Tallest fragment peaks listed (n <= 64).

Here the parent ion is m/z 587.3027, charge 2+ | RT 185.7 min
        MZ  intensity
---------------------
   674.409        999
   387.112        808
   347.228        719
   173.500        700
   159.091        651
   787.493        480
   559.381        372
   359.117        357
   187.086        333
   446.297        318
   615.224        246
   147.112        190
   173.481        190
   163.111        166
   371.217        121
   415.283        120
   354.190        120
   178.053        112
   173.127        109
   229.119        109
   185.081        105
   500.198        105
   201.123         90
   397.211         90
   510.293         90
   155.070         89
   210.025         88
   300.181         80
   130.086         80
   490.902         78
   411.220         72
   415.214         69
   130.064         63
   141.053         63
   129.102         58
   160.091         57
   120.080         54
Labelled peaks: y1-H2O = 129.102; y1-NH3 = 130.086; y1 = 147.112; immonium W = 159.091; internal SL-CO = 173.127; internal SL = 201.123; internal LD = 229.119; y3 = 347.228; a3 = 359.117; b3 = 387.112; y4 = 446.297; b4 = 500.198; y5 = 559.381; b5 = 615.224; y6 = 674.409; y7 = 787.493
Likeliest peptide: C(+39.99)GWLDLVSLK 0.70

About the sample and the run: The sample originates from Mus musculus. Digested with trypsin. Spectra were recorded on Orbitrap Fusion Lumos using HCD fragmentation.